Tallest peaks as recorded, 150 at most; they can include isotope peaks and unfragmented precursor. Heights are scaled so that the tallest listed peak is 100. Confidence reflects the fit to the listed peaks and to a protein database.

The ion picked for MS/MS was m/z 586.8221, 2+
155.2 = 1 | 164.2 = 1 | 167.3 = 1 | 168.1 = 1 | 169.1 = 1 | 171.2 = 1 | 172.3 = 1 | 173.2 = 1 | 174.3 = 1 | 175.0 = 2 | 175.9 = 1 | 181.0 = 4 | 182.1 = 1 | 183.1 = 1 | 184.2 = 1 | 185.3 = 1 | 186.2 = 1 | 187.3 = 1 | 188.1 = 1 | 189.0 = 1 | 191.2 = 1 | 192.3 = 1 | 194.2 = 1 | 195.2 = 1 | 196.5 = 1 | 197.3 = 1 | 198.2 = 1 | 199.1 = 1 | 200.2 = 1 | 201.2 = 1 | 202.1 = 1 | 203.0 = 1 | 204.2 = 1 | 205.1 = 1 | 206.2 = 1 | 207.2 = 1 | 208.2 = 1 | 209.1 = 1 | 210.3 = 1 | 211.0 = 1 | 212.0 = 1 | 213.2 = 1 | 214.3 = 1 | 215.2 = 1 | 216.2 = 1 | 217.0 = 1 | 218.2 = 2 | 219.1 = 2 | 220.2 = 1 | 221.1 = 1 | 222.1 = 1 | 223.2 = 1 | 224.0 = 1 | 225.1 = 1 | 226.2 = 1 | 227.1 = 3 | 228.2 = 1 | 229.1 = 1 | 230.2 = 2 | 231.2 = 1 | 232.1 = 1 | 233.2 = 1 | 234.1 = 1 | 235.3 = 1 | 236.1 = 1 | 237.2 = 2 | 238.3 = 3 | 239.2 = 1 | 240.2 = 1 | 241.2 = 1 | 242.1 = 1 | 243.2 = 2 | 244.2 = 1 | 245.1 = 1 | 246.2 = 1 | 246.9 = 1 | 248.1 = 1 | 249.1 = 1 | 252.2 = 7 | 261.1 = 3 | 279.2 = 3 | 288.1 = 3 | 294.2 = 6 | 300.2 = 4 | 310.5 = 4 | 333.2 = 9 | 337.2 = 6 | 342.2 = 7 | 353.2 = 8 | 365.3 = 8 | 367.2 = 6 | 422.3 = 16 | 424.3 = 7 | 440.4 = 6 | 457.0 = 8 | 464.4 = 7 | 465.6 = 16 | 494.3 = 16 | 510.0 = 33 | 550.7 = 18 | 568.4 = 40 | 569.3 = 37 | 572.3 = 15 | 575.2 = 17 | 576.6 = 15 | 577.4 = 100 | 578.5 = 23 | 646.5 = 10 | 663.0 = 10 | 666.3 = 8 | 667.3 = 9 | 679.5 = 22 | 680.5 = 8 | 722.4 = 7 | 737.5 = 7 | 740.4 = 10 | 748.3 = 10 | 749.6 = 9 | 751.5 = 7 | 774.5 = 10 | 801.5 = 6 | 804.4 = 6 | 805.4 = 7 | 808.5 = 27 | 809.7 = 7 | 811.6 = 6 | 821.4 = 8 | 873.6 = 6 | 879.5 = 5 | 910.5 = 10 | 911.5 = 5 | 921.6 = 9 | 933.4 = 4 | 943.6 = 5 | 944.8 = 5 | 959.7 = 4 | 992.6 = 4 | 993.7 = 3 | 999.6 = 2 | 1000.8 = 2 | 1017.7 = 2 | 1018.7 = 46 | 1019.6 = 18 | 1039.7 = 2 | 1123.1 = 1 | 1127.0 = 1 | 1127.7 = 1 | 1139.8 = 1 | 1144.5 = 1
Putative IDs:
1. GPPLEEQGALR[Label:13C(6)], 0.99
Elemental formula: C44[13C]6H83N15O17
Precursor error: +0.3 ppm
Bond coverage: 6 of 10
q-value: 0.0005
Protein match: NF-kappa-B inhibitor-like protein 1 (NFKBIL1, Q9UBC1)
Position in protein: 321-331
Protein's organism: Homo sapiens
Order not shown by the fragments: G1-P2, L4-E5, E6-Q7, G8-A9
Interpreted peaks: b3 (252.2), a4 (337.2), b4 or y3 (365.3), y4 (422.3), b5 (494.3), y9^2 (510.0), precursor-18^2 (577.4), y6 (679.5), y6 isotope (680.5), b7 (751.5), y7 or b8 (808.5), b9 (879.5), y8 (921.6), b10 (992.6), b10 isotope (993.7), y9 (1018.7), y9 isotope (1019.6)

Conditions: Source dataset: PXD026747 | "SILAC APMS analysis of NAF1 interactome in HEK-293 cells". This one is from Homo sapiens. Affinity purification of GFP-tagged H/ACA RNP proteins (NAF1, NHP2, GAR1) from inducible HEK293 cells with SILAC labelling against control cells without the tagged protein. The aim is to map the interactome and the assembly intermediates of box H/ACA RNPs. Recorded for this sample: strain: Flp-In T-REx 293; material: cells; time: 3 h induction. Protease for the digest: trypsin. The spectra were recorded on LTQ Orbitrap Elite. Expect fragment mass errors of up to 0.5 m/z.